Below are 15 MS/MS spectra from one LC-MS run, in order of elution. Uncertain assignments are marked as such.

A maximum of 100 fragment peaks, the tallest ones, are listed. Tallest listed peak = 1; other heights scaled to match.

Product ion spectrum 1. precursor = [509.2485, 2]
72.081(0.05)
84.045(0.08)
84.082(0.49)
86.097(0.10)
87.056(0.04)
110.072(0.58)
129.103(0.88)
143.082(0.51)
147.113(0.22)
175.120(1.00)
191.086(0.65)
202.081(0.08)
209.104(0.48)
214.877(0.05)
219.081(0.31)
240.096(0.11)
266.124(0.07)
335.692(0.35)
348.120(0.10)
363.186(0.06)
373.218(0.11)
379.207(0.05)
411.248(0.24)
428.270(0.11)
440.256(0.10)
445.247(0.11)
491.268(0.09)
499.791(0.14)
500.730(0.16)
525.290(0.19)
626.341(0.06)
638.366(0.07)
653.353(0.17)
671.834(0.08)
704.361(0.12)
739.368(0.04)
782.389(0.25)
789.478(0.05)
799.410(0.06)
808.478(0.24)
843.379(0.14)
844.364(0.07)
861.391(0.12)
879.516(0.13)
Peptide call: SMEQNPRR
Posterior probability: 95%
Share of listed intensity explained: 42% | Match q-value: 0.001 | Neutral mass: 1016.482 Da | Order taken from the database: S1-M2, Q4-N5, P6-R7
Assignments: 175.120 is y(1)+, 191.086 is a(2)+, 335.692 is y(5)++, 219.081 is b(2)+, 782.389 is y(6)-NH3+, 411.248 is y(3)-NH3+, 525.290 is y(4)-NH3+, 653.353 is y(5)-NH3+, 500.730 is precursor-NH3++, 843.379 is b(7)+, 428.270 is y(3)+, 348.120 is b(3)+, 84.045 is imm E-H2O, 799.410 is y(6)+, 87.056 is imm N
Likely interfering peptide: HAGIKHPTR [z=2] - 209.104 is b(2)+, 266.124 is b(3)+, 373.218 is y(3)+, 379.207 is b(4)+, 808.478 is y(7)+, 879.516 is y(8)+

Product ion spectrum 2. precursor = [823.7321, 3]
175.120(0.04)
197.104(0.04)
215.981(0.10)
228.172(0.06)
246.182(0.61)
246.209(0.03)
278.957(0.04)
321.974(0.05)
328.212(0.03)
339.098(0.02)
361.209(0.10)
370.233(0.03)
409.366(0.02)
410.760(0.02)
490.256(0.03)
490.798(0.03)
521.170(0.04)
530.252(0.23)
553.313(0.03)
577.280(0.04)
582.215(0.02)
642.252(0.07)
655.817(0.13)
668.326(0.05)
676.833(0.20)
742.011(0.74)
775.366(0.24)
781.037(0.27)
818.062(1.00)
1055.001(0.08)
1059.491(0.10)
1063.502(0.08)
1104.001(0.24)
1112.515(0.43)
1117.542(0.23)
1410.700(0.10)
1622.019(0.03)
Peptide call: GRRGSQNSSEHRPPASSTSEDVK
Posterior probability: 90%
Share of listed intensity explained: 63% | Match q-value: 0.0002 | Neutral mass: 2468.174 Da | Order taken from the database: G1-R3, G4-E10, H11-R12, P13-T18, V22-K23
Assignments: 818.062 is precursor-NH3+++, 246.182 is y(2)+, 1112.515 is b(21)++, 1104.001 is b(21)-NH3++, 530.252 is b(10)++, 1117.542 is y(11)+, 676.833 is b(12)++, 361.209 is y(3)+, 1410.700 is y(13)+, 1059.491 is b(10)+, 1055.001 is b(20)++, 228.172 is y(2)-H2O+, 668.326 is b(12)-NH3++, 577.280 is y(5)+, 197.104 is b(2)-NH3+, 370.233 is b(3)+, 490.256 is y(4)+

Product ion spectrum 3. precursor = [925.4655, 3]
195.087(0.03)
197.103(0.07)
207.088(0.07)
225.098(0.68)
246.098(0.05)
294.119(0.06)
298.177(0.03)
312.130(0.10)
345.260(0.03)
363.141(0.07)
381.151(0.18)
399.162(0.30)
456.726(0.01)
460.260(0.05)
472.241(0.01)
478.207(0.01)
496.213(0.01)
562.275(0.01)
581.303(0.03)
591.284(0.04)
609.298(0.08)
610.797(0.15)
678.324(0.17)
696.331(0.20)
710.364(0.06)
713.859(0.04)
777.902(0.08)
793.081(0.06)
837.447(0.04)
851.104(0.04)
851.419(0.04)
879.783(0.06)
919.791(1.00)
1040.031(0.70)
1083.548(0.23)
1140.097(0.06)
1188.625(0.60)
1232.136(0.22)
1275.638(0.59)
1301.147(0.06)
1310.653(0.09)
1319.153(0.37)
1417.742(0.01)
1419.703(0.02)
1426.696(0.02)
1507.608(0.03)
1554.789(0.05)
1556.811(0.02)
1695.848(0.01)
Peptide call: HSSSPLSPGGPTHLAKPTATSSSERER
Posterior probability: 90%
Share of listed intensity explained: 93% | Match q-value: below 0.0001 | Neutral mass: 2773.375 Da | Order taken from the database: P8-L14, T18-E24, R25-R27
Assignments: 919.791 is precursor-NH3+++, 1040.031 is y(20)++, 225.098 is b(2)+, 1188.625 is y(23)++, 1275.638 is y(25)++, 1319.153 is y(26)++, 399.162 is b(4)+, 1083.548 is y(21)++, 1232.136 is y(24)++, 696.331 is b(7)+, 381.151 is b(4)-H2O+, 678.324 is b(7)-H2O+, 610.797 is y(11)++, 312.130 is b(3)+, 1310.653 is y(26)-NH3++, 609.298 is b(6)+, 777.902 is b(16)++, 197.103 is a(2)+, 207.088 is b(2)-H2O+, 1140.097 is y(22)++, 879.783 is y(26)+++, 294.119 is b(3)-H2O+, 710.364 is y(13)++, 460.260 is y(3)+, 1554.789 is b(16)+, 713.859 is b(15)++, 591.284 is b(6)-H2O+, 298.177 is int. SPL, 581.303 is a(6)+, 1419.703 is y(13)+, 1426.696 is b(15)+, 496.213 is b(5)+, 562.275 is y(10)++, 478.207 is b(5)-H2O+

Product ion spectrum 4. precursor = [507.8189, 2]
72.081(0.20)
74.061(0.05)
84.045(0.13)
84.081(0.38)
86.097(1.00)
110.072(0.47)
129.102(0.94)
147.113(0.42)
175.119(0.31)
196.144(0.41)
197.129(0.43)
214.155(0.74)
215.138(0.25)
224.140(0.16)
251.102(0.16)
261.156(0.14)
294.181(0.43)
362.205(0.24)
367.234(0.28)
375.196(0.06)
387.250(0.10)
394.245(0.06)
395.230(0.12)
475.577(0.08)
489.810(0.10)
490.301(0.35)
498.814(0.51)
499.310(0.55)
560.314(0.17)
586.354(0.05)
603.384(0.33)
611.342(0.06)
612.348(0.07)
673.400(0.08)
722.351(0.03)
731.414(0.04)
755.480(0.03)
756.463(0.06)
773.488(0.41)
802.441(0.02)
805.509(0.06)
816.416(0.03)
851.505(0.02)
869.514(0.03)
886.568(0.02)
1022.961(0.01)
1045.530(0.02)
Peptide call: QIGIIKTNK
Posterior probability: 99%
Share of listed intensity explained: 64% | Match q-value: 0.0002 | Neutral mass: 1013.623 Da | Order taken from the database: G3-I4
Assignments: 86.097 is imm L/I, 129.102 is y(1)-H2O+, 214.155 is a(2)+, 499.310 is precursor-NH3++, 498.814 is precursor-H2O++, 147.113 is y(1)+, 773.488 is y(7)+, 84.081 is imm K-NH3, 490.301 is y(4)+, 603.384 is y(5)+, 362.205 is y(3)+, 224.140 is b(2)-H2O+, 261.156 is y(2)+, 84.045 is imm Q-NH3, 395.230 is b(4)-NH3+, 387.250 is y(7)++, 394.245 is b(4)-H2O+, 756.463 is y(7)-NH3+, 74.061 is imm T, 586.354 is y(5)-NH3+, 755.480 is y(7)-H2O+, 886.568 is y(8)+, 851.505 is b(8)-NH3+

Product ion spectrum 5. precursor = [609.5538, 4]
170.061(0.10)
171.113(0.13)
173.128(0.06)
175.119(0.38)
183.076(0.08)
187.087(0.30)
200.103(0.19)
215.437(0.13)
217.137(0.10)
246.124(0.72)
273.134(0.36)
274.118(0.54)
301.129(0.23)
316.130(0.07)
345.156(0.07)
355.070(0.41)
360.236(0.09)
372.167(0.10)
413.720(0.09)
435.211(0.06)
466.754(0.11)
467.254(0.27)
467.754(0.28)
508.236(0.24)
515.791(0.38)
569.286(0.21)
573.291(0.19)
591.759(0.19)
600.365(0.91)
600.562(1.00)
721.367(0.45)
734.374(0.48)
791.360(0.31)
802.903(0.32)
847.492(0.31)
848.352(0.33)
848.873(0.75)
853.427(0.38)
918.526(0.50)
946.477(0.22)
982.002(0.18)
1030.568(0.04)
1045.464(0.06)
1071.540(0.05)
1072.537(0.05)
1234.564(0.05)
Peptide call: SWAQASVTHGAHGDGGRASNLLSR
Posterior probability: 90%
Share of listed intensity explained: 35% | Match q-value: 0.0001 | Neutral mass: 2434.186 Da | Order taken from the database: S1-W2, S6-V7, G10-D14, G15-S23
Assignments: 246.124 is a(2)+, 274.118 is b(2)+, 734.374 is y(15)++, 721.367 is y(22)+++, 175.119 is y(1)+, 515.791 is y(10)++, 853.427 is y(17)++, 802.903 is y(16)++, 946.477 is y(19)++, 569.286 is y(17)+++, 982.002 is y(20)++, 345.156 is b(3)+, 1072.537 is y(22)-H2O++, 1030.568 is y(10)+

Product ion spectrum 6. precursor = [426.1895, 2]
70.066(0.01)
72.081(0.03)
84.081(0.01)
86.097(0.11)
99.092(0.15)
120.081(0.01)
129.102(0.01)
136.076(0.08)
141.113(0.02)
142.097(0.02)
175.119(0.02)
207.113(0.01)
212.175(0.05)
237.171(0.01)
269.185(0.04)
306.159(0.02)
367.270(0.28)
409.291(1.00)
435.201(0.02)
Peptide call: (pyro)-QAAYEMR
Posterior probability: 90%
Share of listed intensity explained: 7% | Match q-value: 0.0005 | Neutral mass: 850.364 Da | Order taken from the database: Q1-Y4
Assignments: 136.076 is imm Y, 435.201 is y(3)+, 306.159 is y(2)+, 175.119 is y(1)+

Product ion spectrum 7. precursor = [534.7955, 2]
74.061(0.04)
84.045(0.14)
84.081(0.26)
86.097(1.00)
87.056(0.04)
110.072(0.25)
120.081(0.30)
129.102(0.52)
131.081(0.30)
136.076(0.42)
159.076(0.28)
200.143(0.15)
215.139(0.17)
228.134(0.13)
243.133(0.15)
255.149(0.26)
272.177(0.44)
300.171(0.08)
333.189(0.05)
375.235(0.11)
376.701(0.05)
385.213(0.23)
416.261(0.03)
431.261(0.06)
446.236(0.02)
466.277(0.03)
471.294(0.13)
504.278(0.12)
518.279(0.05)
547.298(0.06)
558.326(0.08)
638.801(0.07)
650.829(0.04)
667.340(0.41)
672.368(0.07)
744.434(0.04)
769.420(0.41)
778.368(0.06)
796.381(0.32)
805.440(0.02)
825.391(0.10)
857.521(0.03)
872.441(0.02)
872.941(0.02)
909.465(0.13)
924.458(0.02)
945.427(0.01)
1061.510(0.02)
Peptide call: WLPNSPGVAK
Posterior probability: 90%
Share of listed intensity explained: 45% | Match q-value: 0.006 | Neutral mass: 1067.576 Da | Order taken from the database: W1-L2, P6-K10
Assignments: 86.097 is imm L/I, 129.102 is y(1)-H2O+, 272.177 is a(2)+, 769.420 is y(8)+, 84.081 is imm K-NH3, 385.213 is y(8)++, 471.294 is y(5)+, 228.134 is int. GVA, 300.171 is b(2)+, 558.326 is y(6)+, 672.368 is y(7)+, 376.701 is y(8)-NH3++, 87.056 is imm N
Likely interfering peptide: LRNYYDVHKELFQGVQK [z=4] - 431.261 is y(4)+, 547.298 is b(4)+, 825.391 is b(6)+, 924.458 is b(7)+

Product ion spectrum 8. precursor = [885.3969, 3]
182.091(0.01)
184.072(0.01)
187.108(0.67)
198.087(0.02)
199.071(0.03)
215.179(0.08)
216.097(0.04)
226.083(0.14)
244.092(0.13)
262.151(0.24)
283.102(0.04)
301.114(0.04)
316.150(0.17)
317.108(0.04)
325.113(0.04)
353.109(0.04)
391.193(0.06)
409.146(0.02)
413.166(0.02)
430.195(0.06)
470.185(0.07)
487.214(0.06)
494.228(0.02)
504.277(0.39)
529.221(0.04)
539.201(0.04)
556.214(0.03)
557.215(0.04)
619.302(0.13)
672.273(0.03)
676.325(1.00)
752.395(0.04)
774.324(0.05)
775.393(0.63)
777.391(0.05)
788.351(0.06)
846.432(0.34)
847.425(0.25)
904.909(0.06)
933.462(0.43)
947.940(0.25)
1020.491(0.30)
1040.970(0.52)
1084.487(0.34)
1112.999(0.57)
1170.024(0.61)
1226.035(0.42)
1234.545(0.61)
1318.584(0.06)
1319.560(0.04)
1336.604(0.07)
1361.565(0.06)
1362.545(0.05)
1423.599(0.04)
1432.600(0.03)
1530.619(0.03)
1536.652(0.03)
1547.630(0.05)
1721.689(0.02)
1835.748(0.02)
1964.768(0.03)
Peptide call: SVENGSGESDRLSNDSSSAVGDLESR
Posterior probability: 99%
Share of listed intensity explained: 88% | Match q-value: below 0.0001 | Neutral mass: 2653.169 Da | Order taken from the database: S1-V2, G7-E8, S9-S13, N14-D15, S25-R26
Assignments: 676.325 is y(6)+, 187.108 is b(2)+, 775.393 is y(7)+, 1170.024 is y(23)++, 1234.545 is y(24)++, 1112.999 is y(22)++, 1040.970 is y(20)++, 933.462 is y(9)+, 1226.035 is y(24)-NH3++, 504.277 is y(4)+, 846.432 is y(8)+, 1084.487 is y(21)++, 1020.491 is y(10)+, 947.940 is y(18)++, 262.151 is y(2)+, 316.150 is b(3)+, 226.083 is int. EN-H2O, 244.092 is int. EN, 619.302 is y(5)+, 1336.604 is y(13)+, 470.185 is b(5)-NH3+, 430.195 is b(4)+, 391.193 is y(3)+, 487.214 is b(5)+, 1318.584 is b(13)+, 774.324 is b(15)++, 283.102 is int. ENG-H2O, 216.097 is int. EN-CO, 1319.560 is y(13)-NH3+, 301.114 is int. ENG, 317.108 is int. SND, 557.215 is b(6)-NH3+, 1530.619 is b(15)-NH3+, 413.166 is b(4)-NH3+

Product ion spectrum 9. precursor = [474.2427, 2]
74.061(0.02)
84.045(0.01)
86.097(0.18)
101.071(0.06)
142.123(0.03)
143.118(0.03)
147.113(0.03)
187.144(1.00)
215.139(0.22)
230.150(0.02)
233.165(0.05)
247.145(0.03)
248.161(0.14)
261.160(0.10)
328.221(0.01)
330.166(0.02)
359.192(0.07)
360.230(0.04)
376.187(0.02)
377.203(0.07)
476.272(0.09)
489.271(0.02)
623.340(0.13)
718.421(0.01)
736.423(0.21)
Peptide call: NDSVATVNK
Posterior probability: 90%
Share of listed intensity explained: 8% | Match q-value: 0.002 | Neutral mass: 946.471 Da | Order taken from the database: N1-D2, S3-T6
Assignments: 261.160 is y(2)+, 360.230 is y(3)+, 147.113 is y(1)+, 74.061 is imm T, 718.421 is y(7)+

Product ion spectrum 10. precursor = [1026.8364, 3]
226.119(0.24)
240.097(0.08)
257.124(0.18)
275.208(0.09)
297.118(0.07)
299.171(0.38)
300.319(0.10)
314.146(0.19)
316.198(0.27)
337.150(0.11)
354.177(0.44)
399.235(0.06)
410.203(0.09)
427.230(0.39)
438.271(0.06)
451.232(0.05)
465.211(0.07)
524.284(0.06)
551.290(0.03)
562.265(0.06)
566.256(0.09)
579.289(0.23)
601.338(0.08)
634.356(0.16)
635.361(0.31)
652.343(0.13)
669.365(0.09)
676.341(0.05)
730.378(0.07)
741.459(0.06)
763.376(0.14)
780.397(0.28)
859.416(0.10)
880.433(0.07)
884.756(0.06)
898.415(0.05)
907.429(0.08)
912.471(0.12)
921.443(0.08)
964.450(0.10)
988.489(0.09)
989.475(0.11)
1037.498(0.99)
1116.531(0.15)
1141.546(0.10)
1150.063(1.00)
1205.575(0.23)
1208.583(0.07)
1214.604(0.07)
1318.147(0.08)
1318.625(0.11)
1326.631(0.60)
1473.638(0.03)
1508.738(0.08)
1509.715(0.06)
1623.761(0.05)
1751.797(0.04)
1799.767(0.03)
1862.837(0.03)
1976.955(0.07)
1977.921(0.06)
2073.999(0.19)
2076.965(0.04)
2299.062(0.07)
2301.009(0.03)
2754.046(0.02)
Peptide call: IGQQPQQPGAPPQQDYTKAWEEYYKK
Posterior probability: 99%
Share of listed intensity explained: 73% | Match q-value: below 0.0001 | Neutral mass: 3077.487 Da | Order taken from the database: I1-Q3, P8-A10, P12-Q13, Y16-K18, A19-W20
Assignments: 1150.063 is y(19)++, 1037.498 is y(16)++, 1326.631 is y(22)++, 354.177 is int. QQP, 427.230 is b(4)+, 299.171 is b(3)+, 780.397 is b(7)+, 226.119 is int. QP, 1205.575 is y(20)-NH3++, 579.289 is int. PQQPGA, 314.146 is int. GQQ, 2073.999 is y(16)+, 257.124 is int. QQ, 1116.531 is y(8)+, 763.376 is b(7)-NH3+, 652.343 is b(6)+, 859.416 is y(6)+, 1141.546 is y(19)-NH3++, 566.256 is int. PPQQD, 275.208 is y(2)+, 410.203 is b(4)-NH3+, 988.489 is b(10)-NH3+, 1508.738 is y(11)+, 601.338 is y(4)+, 1318.147 is y(22)-NH3++, 1976.955 is y(15)+, 2299.062 is y(19)+, 730.378 is y(5)+, 438.271 is y(3)+, 524.284 is b(5)+, 399.235 is a(4)+, 451.232 is int. PQQP, 1623.761 is y(12)+, 1751.797 is y(13)+, 1862.837 is y(14)-NH3+

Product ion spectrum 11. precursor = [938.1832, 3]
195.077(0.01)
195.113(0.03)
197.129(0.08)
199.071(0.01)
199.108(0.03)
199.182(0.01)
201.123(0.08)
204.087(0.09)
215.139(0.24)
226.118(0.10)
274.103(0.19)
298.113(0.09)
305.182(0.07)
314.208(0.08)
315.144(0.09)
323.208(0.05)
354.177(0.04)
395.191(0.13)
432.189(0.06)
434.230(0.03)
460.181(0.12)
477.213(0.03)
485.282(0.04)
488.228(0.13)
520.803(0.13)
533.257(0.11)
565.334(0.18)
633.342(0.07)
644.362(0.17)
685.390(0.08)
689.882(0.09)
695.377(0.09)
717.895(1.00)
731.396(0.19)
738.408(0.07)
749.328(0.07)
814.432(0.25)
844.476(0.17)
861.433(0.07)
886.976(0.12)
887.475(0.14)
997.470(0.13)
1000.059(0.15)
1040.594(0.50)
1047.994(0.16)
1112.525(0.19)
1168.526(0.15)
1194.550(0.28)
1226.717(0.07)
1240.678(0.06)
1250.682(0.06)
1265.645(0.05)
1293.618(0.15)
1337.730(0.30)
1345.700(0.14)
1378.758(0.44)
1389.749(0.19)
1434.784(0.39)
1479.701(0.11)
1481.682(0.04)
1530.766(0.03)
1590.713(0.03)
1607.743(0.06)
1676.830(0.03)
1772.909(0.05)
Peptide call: TLVNKEEPPKELPPAEPVLSPLEGTK
Posterior probability: 99%
Share of listed intensity explained: 61% | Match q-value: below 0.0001 | Neutral mass: 2811.528 Da | Order taken from the database: T1-L2, N4-E6, P8-E11, A15-E16, P17-V18, P21-E23, G24-K26
Assignments: 717.895 is y(14)++, 1040.594 is y(10)+, 1378.758 is b(12)+, 1434.784 is y(14)+, 1337.730 is y(13)+, 814.432 is b(7)+, 215.139 is b(2)+, 731.396 is y(7)+, 565.334 is int. PPKEL, 844.476 is y(8)+, 644.362 is y(6)+, 1000.059 is y(19)++, 887.475 is b(16)++ M+1, 395.191 is int. PPAE, 520.803 is y(10)++, 886.976 is b(16)++, 689.882 is b(12)++, 197.129 is b(2)-H2O+, 314.208 is b(3)+, 201.123 is int. LS, 685.390 is b(6)+, 305.182 is y(3)+, 738.408 is b(13)++, 633.342 is b(11)++, 1240.678 is y(12)+, 323.208 is int. PPK, 195.113 is int. PP

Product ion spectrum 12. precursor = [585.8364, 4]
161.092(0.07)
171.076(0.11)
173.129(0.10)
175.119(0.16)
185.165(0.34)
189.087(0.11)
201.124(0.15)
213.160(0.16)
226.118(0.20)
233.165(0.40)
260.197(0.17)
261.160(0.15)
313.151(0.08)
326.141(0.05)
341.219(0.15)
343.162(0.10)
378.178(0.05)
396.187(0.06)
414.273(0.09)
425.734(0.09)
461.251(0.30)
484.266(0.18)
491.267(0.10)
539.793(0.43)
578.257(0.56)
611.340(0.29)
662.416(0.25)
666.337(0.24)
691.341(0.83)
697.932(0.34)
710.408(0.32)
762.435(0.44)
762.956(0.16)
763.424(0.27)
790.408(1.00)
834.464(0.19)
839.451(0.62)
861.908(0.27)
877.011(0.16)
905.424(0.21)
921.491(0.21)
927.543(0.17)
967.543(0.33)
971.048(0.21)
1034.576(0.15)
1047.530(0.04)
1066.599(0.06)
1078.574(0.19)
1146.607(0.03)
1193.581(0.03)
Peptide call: VLSTSTDLEAAVADALKKPVRR
Posterior probability: 60%
Competing matches: something unlisted (prob. 40%)
Neutral mass: 2339.316 Da
Assignments: 185.165 is a(2)+, 697.932 is y(13)++, 662.416 is y(12)++, 175.119 is y(1)+, 213.160 is b(2)+
Likely interfering peptide: RYEEIVKEVSTYIK [z=3] - 260.197 is y(2)+, 578.257 is b(4)+, 611.340 is y(5)+, 691.341 is b(5)+, 710.408 is y(6)+, 790.408 is b(6)+, 839.451 is y(7)+, 967.543 is y(8)+

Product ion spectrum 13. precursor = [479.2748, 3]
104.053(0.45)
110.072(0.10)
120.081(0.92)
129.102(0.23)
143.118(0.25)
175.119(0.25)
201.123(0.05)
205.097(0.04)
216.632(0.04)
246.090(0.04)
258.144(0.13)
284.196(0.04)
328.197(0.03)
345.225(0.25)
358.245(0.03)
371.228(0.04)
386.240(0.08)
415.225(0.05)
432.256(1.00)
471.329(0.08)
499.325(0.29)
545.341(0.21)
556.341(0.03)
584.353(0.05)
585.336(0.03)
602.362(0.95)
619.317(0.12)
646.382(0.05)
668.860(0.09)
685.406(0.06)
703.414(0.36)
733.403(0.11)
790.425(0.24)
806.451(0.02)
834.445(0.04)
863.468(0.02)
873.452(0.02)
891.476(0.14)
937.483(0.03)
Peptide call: KSGLLFGMGLSGIR
Posterior probability: 99%
Share of listed intensity explained: 86% | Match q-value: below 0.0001 | Neutral mass: 1434.803 Da | Order taken from the database: K1-L4, G12-I13
Assignments: 432.256 is y(4)+, 602.362 is y(6)+, 120.081 is imm F, 104.053 is imm M, 703.414 is b(7)+, 499.325 is b(5)+, 345.225 is y(3)+, 175.119 is y(1)+, 790.425 is y(8)+, 545.341 is y(5)+, 891.476 is b(9)+, 258.144 is int. SGL, 733.403 is y(7)+, 471.329 is a(5)+, 386.240 is b(4)+, 685.406 is b(7)-H2O+, 201.123 is int. LS, 584.353 is y(6)-H2O+, 415.225 is y(4)-NH3+, 205.097 is int. FG, 371.228 is int. SGLL, 246.090 is int. GMG, 284.196 is int. GLL, 216.632 is y(4)++, 585.336 is y(6)-NH3+, 358.245 is a(4)+, 328.197 is y(3)-NH3+

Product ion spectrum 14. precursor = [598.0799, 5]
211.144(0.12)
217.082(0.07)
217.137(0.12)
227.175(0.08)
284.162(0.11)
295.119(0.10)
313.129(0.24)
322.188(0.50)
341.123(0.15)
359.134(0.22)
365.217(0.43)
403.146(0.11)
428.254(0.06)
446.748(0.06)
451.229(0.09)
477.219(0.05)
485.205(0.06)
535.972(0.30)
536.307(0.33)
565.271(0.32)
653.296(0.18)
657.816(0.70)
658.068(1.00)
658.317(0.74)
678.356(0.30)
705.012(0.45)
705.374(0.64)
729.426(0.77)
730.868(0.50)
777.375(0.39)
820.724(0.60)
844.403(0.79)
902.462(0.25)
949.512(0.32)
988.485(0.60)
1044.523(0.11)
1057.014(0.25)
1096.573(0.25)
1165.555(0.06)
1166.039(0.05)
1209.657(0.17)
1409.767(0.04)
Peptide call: DGWPAMCIHGDKSQPERDWVLNEFR
Posterior probability: 90%
Share of listed intensity explained: 40% | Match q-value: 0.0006 | Neutral mass: 2985.363 Da | Order taken from the database: D1-W3, M6-I8, G10-D11, K12-Q14, P15-V20, F24-R25
Assignments: 844.403 is y(21)+++, 988.485 is y(16)++, 820.724 is y(20)+++, 730.868 is y(11)++, 322.188 is y(2)+, 705.012 is y(17)+++, 565.271 is y(4)+, 678.356 is y(5)+, 1057.014 is y(17)++, 902.462 is y(14)++, 359.134 is b(3)+, 341.123 is b(3)-H2O+, 403.146 is int. PAMC, 451.229 is y(3)+

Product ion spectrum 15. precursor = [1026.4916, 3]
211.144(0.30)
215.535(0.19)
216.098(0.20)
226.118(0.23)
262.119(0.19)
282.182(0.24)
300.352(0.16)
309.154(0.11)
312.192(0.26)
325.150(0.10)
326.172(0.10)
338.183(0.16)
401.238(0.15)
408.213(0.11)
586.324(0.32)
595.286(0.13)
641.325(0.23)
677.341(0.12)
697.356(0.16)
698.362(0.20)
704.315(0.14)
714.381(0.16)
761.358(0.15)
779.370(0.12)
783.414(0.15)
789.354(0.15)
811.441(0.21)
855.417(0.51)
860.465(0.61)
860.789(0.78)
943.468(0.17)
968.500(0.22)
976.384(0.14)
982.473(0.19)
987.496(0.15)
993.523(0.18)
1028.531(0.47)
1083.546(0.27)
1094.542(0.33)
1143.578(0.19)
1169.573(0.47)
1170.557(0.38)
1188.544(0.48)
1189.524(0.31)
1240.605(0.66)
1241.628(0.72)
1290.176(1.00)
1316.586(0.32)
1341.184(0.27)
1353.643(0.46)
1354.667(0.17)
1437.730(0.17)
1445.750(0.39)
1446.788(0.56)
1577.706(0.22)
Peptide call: LYDQCHDTLVQFGGFLASNLSTEDYIK
Posterior probability: 90%
Share of listed intensity explained: 22% | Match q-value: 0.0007 | Neutral mass: 3076.453 Da | Order taken from the database: L1-T8, L9-V10, F12-G14, S18-N19, S21-K27
Assignments: 1240.605 is y(11)+, 855.417 is y(7)+, 1188.544 is b(10)+, 1169.573 is y(10)+, 1316.586 is b(11)+, 968.500 is y(8)+, 1577.706 is b(14)+, 262.119 is int. FGG, 789.354 is b(14)++, 976.384 is b(8)+, 677.341 is y(12)++

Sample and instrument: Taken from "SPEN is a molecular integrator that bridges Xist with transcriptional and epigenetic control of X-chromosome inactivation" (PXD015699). The sample was taken from Mus musculus. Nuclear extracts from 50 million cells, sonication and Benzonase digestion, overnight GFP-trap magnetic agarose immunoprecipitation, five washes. The sample: material: nuclear extract; extract: GFP-trap immunoprecipitate. Digestion of the proteins employed trypsin. Spectra were recorded on Q Exactive HF-X using HCD fragmentation.